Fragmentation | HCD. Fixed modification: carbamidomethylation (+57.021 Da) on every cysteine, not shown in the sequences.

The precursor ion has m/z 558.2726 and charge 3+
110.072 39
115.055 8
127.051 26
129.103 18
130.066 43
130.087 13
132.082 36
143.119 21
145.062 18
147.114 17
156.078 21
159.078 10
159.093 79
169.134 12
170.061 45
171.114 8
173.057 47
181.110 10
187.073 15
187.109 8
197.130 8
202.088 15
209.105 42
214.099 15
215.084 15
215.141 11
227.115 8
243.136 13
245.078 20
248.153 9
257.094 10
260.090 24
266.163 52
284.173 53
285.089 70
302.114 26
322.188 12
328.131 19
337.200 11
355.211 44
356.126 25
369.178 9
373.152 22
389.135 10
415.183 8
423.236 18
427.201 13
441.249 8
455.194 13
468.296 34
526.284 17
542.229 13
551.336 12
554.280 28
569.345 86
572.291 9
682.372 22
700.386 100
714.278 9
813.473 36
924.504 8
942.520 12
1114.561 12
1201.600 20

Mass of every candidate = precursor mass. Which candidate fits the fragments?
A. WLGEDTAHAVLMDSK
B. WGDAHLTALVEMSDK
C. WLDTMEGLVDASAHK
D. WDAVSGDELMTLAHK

Option D: WDAVSGDELMTLAHK. Matches (b and y ions) = 1 for A, 1 for B, 3 for C and 12 for D.

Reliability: firm, 99%
Ion assignments:
ion	m/z
y1	147.114
y2	284.173
y3	355.211
y4	468.296
y5	569.345
y6	700.386
y7	813.473
y8	942.520
y10	1114.561
y11	1201.600
b2	302.114
b3	373.152
y1-H2O	129.103
y1-NH3	130.087
y2-H2O	266.163
y3-H2O	337.200
y5-H2O	551.336
y6-H2O	682.372
y8-H2O	924.504
SG-H2O internal	127.051
AV-CO internal	143.119
SG internal	145.062
DA-CO internal	159.078
AV internal	171.114
GD internal	173.057
AH-CO internal	181.110
DA internal	187.073
VS internal	187.109
TL-H2O internal	197.130
AH internal	209.105
TL internal	215.141
EL internal	243.136
DE internal	245.078
SGD internal	260.090
LAH internal	322.188
SGDE internal	389.135
GDEL internal	415.183
TLAH internal	423.236
immonium H	110.072
immonium W	159.093